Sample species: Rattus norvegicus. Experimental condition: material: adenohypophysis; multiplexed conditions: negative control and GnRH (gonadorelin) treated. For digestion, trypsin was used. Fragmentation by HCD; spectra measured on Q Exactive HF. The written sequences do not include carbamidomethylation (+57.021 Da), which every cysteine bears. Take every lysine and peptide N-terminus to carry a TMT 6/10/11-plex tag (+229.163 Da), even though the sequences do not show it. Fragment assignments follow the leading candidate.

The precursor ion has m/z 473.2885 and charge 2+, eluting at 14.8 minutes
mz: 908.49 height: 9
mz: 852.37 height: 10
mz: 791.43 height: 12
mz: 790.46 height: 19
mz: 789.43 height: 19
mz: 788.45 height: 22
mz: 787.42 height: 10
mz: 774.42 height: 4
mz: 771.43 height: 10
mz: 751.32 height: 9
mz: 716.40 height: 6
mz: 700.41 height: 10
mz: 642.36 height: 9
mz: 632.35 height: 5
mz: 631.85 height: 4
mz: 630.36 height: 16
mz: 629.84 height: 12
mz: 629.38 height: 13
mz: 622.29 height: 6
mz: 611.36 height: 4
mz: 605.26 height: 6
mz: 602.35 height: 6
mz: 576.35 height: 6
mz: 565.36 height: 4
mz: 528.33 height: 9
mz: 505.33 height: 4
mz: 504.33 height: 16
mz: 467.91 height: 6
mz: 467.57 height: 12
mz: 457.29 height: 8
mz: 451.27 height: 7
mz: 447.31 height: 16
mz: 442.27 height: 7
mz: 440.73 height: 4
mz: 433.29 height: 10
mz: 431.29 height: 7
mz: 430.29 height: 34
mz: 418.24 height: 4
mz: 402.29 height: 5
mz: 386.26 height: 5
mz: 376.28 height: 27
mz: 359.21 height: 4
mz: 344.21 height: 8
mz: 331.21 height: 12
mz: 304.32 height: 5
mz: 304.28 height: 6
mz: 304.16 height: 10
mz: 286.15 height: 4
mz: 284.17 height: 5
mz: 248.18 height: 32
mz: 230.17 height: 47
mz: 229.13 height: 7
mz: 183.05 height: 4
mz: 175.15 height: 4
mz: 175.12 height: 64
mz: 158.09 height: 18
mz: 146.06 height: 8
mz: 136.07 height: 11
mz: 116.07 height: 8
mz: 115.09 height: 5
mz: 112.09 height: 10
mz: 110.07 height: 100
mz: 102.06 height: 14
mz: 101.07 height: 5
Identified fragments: 175.12 [y1], 418.24 [y4], 602.35 [y6], 344.21 [b1], 457.29 [b2], 528.33 [b3], 700.41 [b5], 158.09 [y1-NH3], 229.13 [y2-NH3], 611.36 [b4-H2O], 112.09 [imm(R-NH3)]
Hits:
* NLATAAR - confident
Modified residues: only the fixed ones; Monoisotopic mass: 944.5606 Da; Precursor error: +1.9 ppm; Bonds covered: 5 of 6; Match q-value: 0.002; Order not shown by the fragments: T4-A5